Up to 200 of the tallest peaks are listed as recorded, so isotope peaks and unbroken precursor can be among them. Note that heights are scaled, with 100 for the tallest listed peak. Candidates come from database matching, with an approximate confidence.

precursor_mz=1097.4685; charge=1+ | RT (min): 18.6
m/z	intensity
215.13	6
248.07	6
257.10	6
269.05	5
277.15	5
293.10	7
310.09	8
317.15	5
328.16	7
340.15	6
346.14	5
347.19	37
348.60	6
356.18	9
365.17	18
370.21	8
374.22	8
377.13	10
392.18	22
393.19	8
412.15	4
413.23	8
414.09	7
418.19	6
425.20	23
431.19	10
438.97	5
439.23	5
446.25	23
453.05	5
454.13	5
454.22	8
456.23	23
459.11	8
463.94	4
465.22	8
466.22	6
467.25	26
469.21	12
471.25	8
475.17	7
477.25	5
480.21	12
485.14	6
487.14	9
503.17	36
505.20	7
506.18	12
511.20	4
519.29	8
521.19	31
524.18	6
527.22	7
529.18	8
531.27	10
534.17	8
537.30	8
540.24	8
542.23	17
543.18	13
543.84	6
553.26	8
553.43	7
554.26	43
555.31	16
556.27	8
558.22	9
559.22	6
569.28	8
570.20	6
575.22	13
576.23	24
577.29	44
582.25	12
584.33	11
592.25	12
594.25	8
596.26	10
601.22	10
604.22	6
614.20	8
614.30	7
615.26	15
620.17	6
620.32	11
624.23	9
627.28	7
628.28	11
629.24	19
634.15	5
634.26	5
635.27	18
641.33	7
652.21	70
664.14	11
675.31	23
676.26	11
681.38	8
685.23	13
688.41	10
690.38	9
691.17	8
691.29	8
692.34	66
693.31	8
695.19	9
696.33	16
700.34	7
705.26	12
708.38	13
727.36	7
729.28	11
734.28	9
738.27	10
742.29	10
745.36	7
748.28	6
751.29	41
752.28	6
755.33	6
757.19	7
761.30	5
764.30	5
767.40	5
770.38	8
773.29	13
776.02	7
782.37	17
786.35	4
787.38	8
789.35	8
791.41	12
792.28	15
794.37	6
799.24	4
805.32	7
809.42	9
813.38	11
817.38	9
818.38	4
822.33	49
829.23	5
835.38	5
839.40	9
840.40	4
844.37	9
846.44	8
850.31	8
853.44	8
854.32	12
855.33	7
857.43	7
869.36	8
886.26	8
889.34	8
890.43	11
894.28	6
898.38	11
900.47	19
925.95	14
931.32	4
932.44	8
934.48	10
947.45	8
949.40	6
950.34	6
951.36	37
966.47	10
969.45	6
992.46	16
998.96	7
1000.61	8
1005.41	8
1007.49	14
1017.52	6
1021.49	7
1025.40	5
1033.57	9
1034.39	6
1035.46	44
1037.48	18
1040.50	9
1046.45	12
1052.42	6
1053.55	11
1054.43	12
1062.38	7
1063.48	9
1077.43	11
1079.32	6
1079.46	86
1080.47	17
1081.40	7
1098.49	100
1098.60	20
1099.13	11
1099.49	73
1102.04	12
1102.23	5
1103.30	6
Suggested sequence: EFEDMVAEK
Reliability: 99%
Also possible: -
Modified residues: none
Explained intensity: 24%
Bond coverage: 6 of 8
Protein: Large ribosomal subunit protein uL16 (RPL10, P27635)
Observed mass: 1096.461 Da
Residues the ladder does not order: E1-E3
What each peak is: 346.14: int DMV; 347.19: y3; 431.19: int MVAE; 446.25: y4; 503.17: b4-H2O; 521.19: b4; 577.29: y5; 624.23: a5; 652.21: b5; 675.31: y6-NH3; 692.34: y6; 751.29: b6; 752.28: b6 M+1; 822.33: b7; 951.36: b8; 1079.46: p-H2O; 1080.47: p-H2O M+1

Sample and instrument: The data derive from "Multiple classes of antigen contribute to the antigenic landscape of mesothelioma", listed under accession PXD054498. Sample origin: Homo sapiens. Pleural effusion cells lysed; HLA class I complexes immunoprecipitated with W6/32 on Protein A resin, eluted with 10% acetic acid, filtered through a 5 kDa cutoff; Evosep One Whisper 20 SPD, timsTOF Pro 2 DDA with iRT peptides. Recorded for this sample: material: pleural effusion cells; clinical group: epithelioid malignant pleural mesothelioma; extract: HLA class I peptides (W6/32 immunoprecipitation). Enzyme: none (no digestion step). Acquired on Bruker Daltonics timsTOF series.